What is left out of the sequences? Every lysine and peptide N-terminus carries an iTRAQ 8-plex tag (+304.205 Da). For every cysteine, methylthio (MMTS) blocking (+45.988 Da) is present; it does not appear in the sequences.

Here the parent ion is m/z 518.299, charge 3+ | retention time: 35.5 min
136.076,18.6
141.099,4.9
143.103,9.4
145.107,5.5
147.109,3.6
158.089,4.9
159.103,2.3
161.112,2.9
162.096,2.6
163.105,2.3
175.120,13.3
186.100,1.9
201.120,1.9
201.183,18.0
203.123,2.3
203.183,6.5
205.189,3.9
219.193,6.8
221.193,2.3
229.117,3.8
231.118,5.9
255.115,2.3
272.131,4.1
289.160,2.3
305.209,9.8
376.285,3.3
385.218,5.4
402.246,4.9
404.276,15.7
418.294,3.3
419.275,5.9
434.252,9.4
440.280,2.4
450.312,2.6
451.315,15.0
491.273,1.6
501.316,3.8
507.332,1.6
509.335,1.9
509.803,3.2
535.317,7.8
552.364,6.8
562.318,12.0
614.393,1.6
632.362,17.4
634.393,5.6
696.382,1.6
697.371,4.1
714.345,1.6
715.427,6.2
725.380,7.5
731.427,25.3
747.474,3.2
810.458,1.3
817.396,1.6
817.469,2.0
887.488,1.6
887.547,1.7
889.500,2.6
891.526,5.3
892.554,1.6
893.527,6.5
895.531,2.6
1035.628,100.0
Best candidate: EQYLYTK (0.98)
Modifications: only the fixed ones
Formula: C58[13C]14H113N15[15N]2O20
Calculated mass: 1551.8758 Da
Share of listed intensity explained: 20%
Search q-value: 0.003
Protein: Mitochondrial inner membrane m-AAA protease component AFG3L2 (AFG3L2, Q9Y4W6)
Protein's organism: Homo sapiens
Neutral mass: 1551.875 Da
Order taken from the database: none
Fragment assignments: [(136.076, "imm Y"), (451.315, "y1"), (562.318, "b2"), (305.209, "cleaved tag"), (434.252, "b1"), (725.380, "b3"), (552.364, "y2"), (715.427, "y3"), (697.371, "a3")]

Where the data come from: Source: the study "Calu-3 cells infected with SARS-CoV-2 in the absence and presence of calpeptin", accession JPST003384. The biological source of the sample is Homo sapiens. Experimental condition: strain: Calu-3; material: cells. Digestion enzyme: trypsin. Instrument for these spectra: TripleTOF 5600.